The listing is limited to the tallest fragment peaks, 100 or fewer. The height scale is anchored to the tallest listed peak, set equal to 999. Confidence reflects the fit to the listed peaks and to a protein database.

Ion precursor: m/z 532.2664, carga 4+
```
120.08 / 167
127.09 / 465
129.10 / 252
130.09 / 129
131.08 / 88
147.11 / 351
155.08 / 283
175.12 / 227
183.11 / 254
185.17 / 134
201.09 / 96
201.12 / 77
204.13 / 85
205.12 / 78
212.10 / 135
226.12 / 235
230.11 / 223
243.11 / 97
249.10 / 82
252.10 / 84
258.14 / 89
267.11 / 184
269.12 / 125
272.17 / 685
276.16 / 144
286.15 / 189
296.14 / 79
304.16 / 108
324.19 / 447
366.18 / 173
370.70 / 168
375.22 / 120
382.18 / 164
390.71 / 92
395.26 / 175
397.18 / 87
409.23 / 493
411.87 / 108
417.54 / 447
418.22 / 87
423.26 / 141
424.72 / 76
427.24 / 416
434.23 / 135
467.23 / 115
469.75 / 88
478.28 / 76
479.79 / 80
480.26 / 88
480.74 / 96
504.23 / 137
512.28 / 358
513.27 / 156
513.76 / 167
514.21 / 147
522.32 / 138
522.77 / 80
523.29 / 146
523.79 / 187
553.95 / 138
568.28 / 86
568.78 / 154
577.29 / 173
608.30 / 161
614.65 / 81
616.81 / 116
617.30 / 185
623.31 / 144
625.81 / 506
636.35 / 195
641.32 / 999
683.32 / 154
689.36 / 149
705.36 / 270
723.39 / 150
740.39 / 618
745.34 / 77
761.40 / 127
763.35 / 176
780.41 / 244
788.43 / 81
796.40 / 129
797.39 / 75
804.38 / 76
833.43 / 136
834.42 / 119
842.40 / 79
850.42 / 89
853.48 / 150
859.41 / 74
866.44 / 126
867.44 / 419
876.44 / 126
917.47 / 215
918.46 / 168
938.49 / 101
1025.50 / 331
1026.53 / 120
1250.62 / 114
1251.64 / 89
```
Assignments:
* 175.12 = y1
* 272.17 = y2
* 409.23 = y3
* 205.12 = y3++
* 522.32 = y4
* 636.35 = y5
* 723.39 = y6
* 780.41 = y7
* 390.71 = y7++
* 867.44 = y8
* 434.23 = y8++
* 938.49 = y9
* 469.75 = y9++
* 1025.50 = y10
* 513.27 = y10++
* 577.29 = y11++
* 1250.62 = y12
* 625.81 = y12++
* 417.54 = y12+++
* 155.08 = b2
* 269.12 = b3
* 397.18 = b4
* 763.35 = b8
* 382.18 = b8++
* 876.44 = b9
* 859.41 = b18++
* 850.42 = y8-NH3
* 568.28 = y11-H2O++
* 568.78 = y11-NH3++
* 616.81 = y12-H2O++
* 617.30 = y12-NH3++
* 252.10 = b3-NH3
* 745.34 = b8-H2O
* 127.09 = a2
* 212.10 = int AAS-H2O
* 230.11 = int AAS
* 296.14 = int ASH
Top candidate: GPNQAASHLPQSASGSNIHPR
Match probability: 99%
Mods: none
Monoisotopic mass: 2125.0413 Da
Backbone bonds with an ion: 16 of 20
Neutral mass: 2125.036 Da

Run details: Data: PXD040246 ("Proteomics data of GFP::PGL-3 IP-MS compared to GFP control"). The sample is from Caenorhabditis elegans. Sample conditions: material: embryos; treatment: heat stress (26 °C); extract: GFP-Trap immunoprecipitation. The protease here was trypsin. Instrument = Orbitrap Exploris 480; fragmentation = HCD.